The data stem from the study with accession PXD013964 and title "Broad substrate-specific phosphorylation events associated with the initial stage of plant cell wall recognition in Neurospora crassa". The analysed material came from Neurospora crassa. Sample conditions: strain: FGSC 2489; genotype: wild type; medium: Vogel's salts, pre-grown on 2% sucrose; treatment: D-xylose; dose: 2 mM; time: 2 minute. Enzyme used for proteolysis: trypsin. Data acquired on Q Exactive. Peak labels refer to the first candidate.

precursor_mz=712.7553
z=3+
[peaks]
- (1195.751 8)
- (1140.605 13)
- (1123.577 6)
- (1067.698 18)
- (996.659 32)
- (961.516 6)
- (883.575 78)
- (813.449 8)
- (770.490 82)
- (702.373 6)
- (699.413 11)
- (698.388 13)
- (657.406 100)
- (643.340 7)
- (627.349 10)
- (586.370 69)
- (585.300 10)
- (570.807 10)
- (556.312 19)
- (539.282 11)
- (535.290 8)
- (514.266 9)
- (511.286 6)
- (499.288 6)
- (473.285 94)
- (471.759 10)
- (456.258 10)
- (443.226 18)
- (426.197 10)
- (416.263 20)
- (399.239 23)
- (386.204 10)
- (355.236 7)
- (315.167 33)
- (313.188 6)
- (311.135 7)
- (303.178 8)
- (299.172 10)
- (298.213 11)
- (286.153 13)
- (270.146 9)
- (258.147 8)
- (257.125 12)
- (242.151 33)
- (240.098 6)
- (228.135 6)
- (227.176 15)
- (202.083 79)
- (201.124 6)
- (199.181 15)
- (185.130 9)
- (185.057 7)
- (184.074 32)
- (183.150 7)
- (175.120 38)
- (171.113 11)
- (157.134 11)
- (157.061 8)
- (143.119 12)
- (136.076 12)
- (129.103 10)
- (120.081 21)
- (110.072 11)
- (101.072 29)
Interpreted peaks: 175.12: y1+, 303.18: y2+, 416.26: y3+, 473.29: y4+, 586.37: y5+, 657.41: y6+, 770.49: y7+, 883.58: y8+, 996.66: y9+, 1067.70: y10+, 1195.75: y11+, 202.08: b2+, 315.17: b3+, 443.23: b4+, 556.31: b5+, 643.34: b6+, 813.45: b8+, 1140.61: b11+, 286.15: y2-NH3+, 399.24: y3-NH3+, 456.26: y4-NH3+, 184.07: b2-H2O+, 185.06: b2-NH3+, 426.20: b4-NH3+, 539.28: b5-NH3+, 1123.58: b11-NH3+, 143.12: internal GL-CO, 157.13: internal AI-CO, 171.11: internal GL, 185.13: internal AI, 199.18: internal IL-CO, 201.12: internal LS, 227.18: internal IL, 228.14: internal NL, 242.15: internal LQ, 257.13: internal QQ, 258.15: internal LSG, 298.21: internal AIL, 299.17: internal GLQ, 313.19: internal QAI, 355.24: internal LQL, 386.20: internal QLSG, 101.07: immonium Q
Likeliest peptide: SNLQLSGLQQAILLAIGLQR
ID confidence: 99%
Modified residues: none
Share of listed intensity explained: 84%
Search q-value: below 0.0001
Protein match: RNA cytidine acetyltransferase (NAT10, V5ILM7)
Residues: 871-890
Order not shown by the fragments: S1-N2, G7-L8